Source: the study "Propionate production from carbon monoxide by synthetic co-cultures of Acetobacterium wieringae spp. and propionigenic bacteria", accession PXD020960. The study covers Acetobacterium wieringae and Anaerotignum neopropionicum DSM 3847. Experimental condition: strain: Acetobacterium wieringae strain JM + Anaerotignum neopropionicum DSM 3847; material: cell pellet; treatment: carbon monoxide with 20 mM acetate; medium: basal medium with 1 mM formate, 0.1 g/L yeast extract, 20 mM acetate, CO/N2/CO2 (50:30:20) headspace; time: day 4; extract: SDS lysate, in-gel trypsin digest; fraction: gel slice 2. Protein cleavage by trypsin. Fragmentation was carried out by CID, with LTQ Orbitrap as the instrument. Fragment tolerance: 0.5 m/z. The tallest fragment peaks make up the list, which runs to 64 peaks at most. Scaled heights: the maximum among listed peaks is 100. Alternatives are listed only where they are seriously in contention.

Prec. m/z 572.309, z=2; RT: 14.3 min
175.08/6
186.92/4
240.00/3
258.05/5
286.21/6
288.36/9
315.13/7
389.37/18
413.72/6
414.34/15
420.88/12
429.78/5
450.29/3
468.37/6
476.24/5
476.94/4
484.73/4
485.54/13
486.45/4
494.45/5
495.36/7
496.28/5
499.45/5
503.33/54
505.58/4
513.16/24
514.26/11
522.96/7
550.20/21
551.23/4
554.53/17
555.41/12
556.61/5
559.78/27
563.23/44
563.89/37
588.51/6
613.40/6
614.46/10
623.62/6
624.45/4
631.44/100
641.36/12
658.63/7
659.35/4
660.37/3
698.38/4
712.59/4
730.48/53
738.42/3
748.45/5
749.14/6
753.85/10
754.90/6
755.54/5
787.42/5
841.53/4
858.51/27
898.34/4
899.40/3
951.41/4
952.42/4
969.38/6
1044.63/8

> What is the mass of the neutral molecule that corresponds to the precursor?
1142.603 Da [(m/z − 1.00728) × 2].

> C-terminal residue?
R = arginine.

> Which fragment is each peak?
y1 = 175.08, b3 = 286.21, y2 = 288.36, y3 = 389.37, b4 = 414.34, y7-H2O 2+ = 420.88, y7 2+ = 429.78, y8 2+ = 494.45, b5-H2O = 495.36, y4 = 503.33, y9 2+ = 522.96, precursor-H2O 2+ = 563.23, y5-NH3 = 614.46, y5 = 631.44, b6 = 641.36, y6 = 730.48, b7-NH3 = 738.42, b7 = 755.54, y7-NH3 = 841.53, y7 = 858.51, y9 = 1044.63

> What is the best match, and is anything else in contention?
VGEQVQNTIR
Estimated confidence: near certain, 99%

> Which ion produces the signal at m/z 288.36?
Peak m/z 288.36 -> y2: the last 2 residues (IR), charge 1+.